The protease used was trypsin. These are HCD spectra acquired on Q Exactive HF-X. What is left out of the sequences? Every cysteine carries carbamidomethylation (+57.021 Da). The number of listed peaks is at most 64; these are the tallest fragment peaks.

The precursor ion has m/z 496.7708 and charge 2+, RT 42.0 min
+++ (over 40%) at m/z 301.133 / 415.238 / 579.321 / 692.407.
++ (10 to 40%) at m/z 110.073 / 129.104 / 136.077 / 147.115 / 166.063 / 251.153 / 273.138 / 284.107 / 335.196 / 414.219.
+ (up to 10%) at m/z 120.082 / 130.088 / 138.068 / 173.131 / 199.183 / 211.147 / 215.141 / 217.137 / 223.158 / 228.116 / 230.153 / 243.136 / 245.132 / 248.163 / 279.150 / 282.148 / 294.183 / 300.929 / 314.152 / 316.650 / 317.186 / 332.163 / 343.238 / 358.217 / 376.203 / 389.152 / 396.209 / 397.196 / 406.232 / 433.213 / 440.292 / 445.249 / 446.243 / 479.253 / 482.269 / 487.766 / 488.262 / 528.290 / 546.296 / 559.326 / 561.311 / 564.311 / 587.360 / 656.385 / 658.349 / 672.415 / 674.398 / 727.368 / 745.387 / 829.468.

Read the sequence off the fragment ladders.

The precursor sits at m/z 496.7708 with charge 2+, so the neutral mass is 991.527 Da.

y series, read from the C-terminus, beginning at water plus a proton (19.018):
y1 147.115: +128.097 = K
y2 248.163: +101.048 = T
y3 335.196: +87.033 = S
y4 482.269: +147.073 = F
y5 579.321: +97.052 = P
y6 692.407: +113.086 = L/I
y7 829.468: +137.061 = H
Delta mass, final y ion to intact peptide (MH+): 163.07 = Y

Start at 1.007 (a proton) and follow the b series from the N-terminus:
b2 301.133: +300.126 = possibly H + Y, or N + W
b3 414.219: +113.086 = L/I
b5 658.349: +244.130 = possibly F + P, or L/I + M
Subtracting water and the last b ion from MH+: 316.17 = an open gap

Peptide: YHLPFSTK | calculated mass: 991.513 Da. The steps do not tell L from I, so the letters chosen there are not shown by the ladders.

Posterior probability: 99%
What each peak is: y1 at 147.12; y2 at 248.16; y3 at 335.20; y4 at 482.27; y5 at 579.32; y6 at 692.41; y7 at 829.47; y7^2+ at 415.24; b2 at 301.13; b3 at 414.22; b5 at 658.35; y1-H2O at 129.10; y1-NH3 at 130.09; y2-H2O at 230.15; y3-H2O at 317.19; y5-H2O at 561.31; y6-H2O at 674.40; y7-H2O^2+ at 406.23; b3-H2O at 396.21; b6-H2O at 727.37; a2 at 273.14; p-H2O^2+ at 487.77; LP internal at 211.15; PF-CO internal at 217.14; HL-CO internal at 223.16; PF internal at 245.13; HL internal at 251.15; PFS-H2O internal at 314.15; PFS internal at 332.16; LPF internal at 358.22; PFST internal at 433.21; LPFS internal at 445.25; imm. H at 110.07; imm. F at 120.08; imm. Y at 136.08